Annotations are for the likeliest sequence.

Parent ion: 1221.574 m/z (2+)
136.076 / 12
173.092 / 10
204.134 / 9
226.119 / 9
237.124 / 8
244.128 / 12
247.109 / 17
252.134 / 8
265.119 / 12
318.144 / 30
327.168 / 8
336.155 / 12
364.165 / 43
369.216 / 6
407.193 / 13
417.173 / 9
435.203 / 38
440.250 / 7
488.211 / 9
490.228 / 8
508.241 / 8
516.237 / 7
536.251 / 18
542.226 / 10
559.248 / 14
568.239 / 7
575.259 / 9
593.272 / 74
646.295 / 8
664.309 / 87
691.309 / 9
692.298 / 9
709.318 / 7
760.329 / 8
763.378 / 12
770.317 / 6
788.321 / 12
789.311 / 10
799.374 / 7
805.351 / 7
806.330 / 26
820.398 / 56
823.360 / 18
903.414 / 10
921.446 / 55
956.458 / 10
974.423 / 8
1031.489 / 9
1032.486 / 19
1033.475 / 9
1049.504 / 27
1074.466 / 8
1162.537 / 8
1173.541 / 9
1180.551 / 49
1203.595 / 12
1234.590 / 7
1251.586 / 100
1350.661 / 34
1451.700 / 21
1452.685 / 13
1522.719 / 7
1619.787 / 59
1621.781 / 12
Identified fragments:
m/z 136.076: imm. Y
m/z 173.092: internal TA
m/z 204.134: y2
m/z 226.119: internal TAA-H2O
m/z 237.124: a2
m/z 244.128: internal TAA
m/z 247.109: b2-H2O
m/z 265.119: b2
m/z 318.144: b3-H2O
m/z 336.155: b3
m/z 364.165: y3
m/z 369.216: internal PATV
m/z 407.193: b4
m/z 417.173: internal TSNN
m/z 435.203: y4
m/z 440.250: internal PATVA
m/z 490.228: b5-H2O
m/z 508.241: b5
m/z 536.251: y5
m/z 575.259: y6-H2O
m/z 593.272: y6
m/z 646.295: y7-H2O
m/z 664.309: y7
m/z 691.309: b7-H2O
m/z 709.318: b7
m/z 763.378: y8
m/z 805.351: b8-H2O
m/z 806.330: b8-NH3
m/z 820.398: y9
m/z 823.360: b8
m/z 921.446: y10
m/z 974.423: b10-NH3
m/z 1031.489: y11-H2O
m/z 1032.486: y11-NH3
m/z 1049.504: y11
m/z 1162.537: y12-H2O
m/z 1180.551: y12
m/z 1251.586: y13
m/z 1350.661: y14
m/z 1451.700: y15
m/z 1619.787: y17
Putative peptide: YTAATSNNPATVAMQTGVAGTAC[Carbamidomethyl]GK
Reliability: almost certain
Elemental formula: C100H164N30O37S2
Calculated monoisotopic mass: 2441.1315 Da
Protein's organism: Vibrio cholerae
Measured neutral mass: 2441.133 Da
Residues whose order the peaks leave open: Y1-T2, S6-N7, P9-A10, G24-K25

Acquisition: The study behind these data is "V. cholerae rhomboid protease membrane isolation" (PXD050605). The sample under study is from Vibrio cholerae O1 biovar El Tor str. N16961. Sample details: strain: N16961; material: membrane fraction; fraction: gel band 10. Enzyme used for proteolysis: trypsin. MS/MS acquired on Orbitrap Fusion Lumos.